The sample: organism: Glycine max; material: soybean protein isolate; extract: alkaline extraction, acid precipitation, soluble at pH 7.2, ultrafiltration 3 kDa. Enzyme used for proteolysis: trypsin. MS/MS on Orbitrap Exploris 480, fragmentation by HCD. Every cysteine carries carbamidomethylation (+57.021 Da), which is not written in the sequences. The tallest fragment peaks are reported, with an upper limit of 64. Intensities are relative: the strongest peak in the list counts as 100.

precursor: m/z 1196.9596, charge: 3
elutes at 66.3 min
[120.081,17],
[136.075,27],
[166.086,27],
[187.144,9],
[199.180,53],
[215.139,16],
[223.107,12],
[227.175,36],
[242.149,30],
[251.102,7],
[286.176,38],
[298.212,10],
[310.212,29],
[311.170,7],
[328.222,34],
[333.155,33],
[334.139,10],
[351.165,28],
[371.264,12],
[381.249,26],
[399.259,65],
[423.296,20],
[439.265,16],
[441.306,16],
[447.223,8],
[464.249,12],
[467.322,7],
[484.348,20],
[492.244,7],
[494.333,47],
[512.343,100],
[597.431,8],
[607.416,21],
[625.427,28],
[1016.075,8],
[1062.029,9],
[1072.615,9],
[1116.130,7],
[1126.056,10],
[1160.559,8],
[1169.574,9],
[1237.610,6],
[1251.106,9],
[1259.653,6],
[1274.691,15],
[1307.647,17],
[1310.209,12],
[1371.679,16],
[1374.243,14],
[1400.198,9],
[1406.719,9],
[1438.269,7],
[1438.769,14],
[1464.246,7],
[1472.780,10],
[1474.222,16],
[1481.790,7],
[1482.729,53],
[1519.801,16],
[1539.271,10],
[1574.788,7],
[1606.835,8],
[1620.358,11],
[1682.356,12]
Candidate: LITLAIPVNKPGRFESFFLSSTEAQQSYLQGF
Conf.: 0.99
Modifications: none; Calculated monoisotopic mass: 3587.8664 Da; Intensity explained: 85%; Bonds covered: 17 of 31; Observed mass: 3587.857 Da
Peaks accounted for:
- 166.09: y1
- 223.11: y2
- 351.17: y3
- 464.25: y4
- 1482.73: y26²⁺
- 1539.27: y27²⁺
- 1574.79: y28²⁺
- 227.18: b2
- 328.22: b3
- 441.31: b4
- 512.34: b5
- 625.43: b6
- 1016.08: b18²⁺
- 1072.62: b19²⁺
- 1116.13: b20²⁺
- 1274.69: b23²⁺
- 1310.21: b24²⁺
- 1374.24: b25²⁺
- 1438.27: b26²⁺
- 1481.79: b27²⁺
- 333.16: y3-H2O
- 334.14: y3-NH3
- 447.22: y4-NH3
- 1474.22: y26-NH3²⁺
- 310.21: b3-H2O
- 423.30: b4-H2O
- 494.33: b5-H2O
- 607.42: b6-H2O
- 1472.78: b27-H2O²⁺
- 199.18: a2
- 484.35: a5
- 597.43: a6
- 187.14: int. IT-CO
- 215.14: int. IT
- 242.15: int. LQ
- 251.10: int. SY
- 286.18: int. TLA
- 298.21: int. LAI
- 311.17: int. PVN
- 381.25: int. AIPV
- 399.26: int. ITLA
- 439.27: int. PVNK
- 492.24: int. QSYL
- 120.08: Imm-F
- 136.08: Imm-Y
- 1438.77: b26²⁺ M+1